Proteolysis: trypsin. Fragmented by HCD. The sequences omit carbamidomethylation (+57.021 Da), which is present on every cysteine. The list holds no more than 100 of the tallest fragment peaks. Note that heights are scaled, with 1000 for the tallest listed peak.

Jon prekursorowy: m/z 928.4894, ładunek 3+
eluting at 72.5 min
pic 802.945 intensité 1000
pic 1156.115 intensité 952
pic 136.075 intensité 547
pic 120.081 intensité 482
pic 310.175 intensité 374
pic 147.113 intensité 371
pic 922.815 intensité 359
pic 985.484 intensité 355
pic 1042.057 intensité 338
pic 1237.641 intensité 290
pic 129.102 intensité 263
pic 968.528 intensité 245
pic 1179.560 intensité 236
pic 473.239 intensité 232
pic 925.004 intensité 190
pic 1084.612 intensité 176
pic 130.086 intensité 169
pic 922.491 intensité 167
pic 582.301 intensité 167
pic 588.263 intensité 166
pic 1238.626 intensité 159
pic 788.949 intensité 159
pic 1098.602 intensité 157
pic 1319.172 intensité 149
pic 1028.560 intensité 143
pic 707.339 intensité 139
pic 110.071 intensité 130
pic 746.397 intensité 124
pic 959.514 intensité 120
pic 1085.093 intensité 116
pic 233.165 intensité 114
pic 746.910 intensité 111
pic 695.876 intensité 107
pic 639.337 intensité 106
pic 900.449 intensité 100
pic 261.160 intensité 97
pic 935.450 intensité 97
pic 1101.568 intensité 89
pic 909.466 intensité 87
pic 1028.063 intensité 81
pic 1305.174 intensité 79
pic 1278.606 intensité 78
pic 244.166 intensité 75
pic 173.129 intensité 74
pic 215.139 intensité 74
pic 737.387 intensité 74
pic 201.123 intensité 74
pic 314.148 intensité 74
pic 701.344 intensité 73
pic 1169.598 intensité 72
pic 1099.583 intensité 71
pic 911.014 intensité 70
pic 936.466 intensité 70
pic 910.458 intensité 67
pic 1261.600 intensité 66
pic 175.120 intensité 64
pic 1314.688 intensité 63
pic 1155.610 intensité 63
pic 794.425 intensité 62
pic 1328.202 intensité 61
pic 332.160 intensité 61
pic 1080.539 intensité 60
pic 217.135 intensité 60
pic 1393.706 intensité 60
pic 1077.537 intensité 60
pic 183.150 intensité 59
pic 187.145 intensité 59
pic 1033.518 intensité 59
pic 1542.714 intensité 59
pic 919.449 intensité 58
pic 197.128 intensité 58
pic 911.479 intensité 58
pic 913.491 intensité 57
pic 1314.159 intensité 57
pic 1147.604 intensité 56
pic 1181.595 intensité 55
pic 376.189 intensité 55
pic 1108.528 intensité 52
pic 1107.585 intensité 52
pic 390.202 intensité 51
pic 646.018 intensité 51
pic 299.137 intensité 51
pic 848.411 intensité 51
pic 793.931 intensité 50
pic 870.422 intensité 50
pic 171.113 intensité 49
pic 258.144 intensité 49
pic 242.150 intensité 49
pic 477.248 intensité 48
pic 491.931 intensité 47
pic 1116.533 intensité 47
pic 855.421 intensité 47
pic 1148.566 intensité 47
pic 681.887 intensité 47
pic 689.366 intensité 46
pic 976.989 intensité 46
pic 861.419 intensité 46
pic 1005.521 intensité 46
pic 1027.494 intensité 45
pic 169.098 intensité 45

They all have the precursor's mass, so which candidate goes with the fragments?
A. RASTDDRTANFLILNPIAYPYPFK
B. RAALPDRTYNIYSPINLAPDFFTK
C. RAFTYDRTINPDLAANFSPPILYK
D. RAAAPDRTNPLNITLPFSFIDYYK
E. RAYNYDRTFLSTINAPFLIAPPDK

Candidate D. Number of matched b and y ions: 3 for A, 4 for B, 9 for C, 24 for D and 3 for E.

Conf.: firm, 99%
Matched peaks: 147.113 is y1+; 310.175 is y2+; 473.239 is y3+; 588.263 is y4+; 701.344 is y5+; 848.411 is y6+; 935.450 is y7+; 1179.560 is y9+; 1393.706 is y11+; 1101.568 is y18++; 1314.159 is y23++; 582.301 is b6+; 477.248 is b9++; 639.337 is b12++; 695.876 is b13++; 746.397 is b14++; 802.945 is b15++; 925.004 is b17++; 968.528 is b18++; 1042.057 is b19++; 1098.602 is b20++; 1156.115 is b21++; 1237.641 is b22++; 1319.172 is b23++; 129.102 is y1-H2O+; 130.086 is y1-NH3+; 1305.174 is y23-H2O++; 936.466 is b9-NH3+; 1033.518 is b10-NH3+; 737.387 is b14-H2O++; 793.931 is b15-H2O++; 794.425 is b15-NH3++; 959.514 is b18-H2O++; 1147.604 is b21-NH3++; 922.491 is prec-H2O+++; 922.815 is prec-NH3+++; 169.098 is int AP; 187.145 is int IT-CO; 197.128 is int IT-H2O; 215.139 is int IT; 233.165 is int FI-CO; 261.160 is int FI; 314.148 is int PFS-H2O; 332.160 is int PFS; 376.189 is int FID; 707.339 is int PFSFID; 120.081 is immonium F; 136.075 is immonium Y